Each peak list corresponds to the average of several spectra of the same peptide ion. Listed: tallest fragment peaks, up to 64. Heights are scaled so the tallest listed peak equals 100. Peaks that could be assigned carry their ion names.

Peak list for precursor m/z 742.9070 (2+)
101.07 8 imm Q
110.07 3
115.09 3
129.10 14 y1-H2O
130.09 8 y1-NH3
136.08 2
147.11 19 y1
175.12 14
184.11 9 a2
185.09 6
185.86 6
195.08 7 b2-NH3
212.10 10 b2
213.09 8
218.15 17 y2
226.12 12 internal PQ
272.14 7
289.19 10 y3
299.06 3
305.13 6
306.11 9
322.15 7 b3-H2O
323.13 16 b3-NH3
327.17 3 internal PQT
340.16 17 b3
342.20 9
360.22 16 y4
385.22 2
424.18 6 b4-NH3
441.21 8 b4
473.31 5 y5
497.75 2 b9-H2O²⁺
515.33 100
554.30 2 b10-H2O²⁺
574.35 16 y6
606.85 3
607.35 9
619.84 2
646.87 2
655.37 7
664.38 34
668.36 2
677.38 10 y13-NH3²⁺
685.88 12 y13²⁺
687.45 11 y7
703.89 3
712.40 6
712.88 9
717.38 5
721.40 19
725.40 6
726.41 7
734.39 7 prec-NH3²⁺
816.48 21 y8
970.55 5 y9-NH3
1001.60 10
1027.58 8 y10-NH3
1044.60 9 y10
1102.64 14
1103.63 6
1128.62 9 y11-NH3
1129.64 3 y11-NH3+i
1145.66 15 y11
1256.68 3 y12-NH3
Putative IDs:
1. NPQTGK(+43.01)EITIAAAK, 0.99
Mods: carbamylation on K6
Matched intensity: 50%
Backbone bonds with an ion: 12 of 13
Source protein: DNA-binding protein HU-beta (hupB, P0ACF4)
Organism: Escherichia coli
Order taken from the database: G5-K6

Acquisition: Organism(s): Escherichia coli. Fragmented using HCD.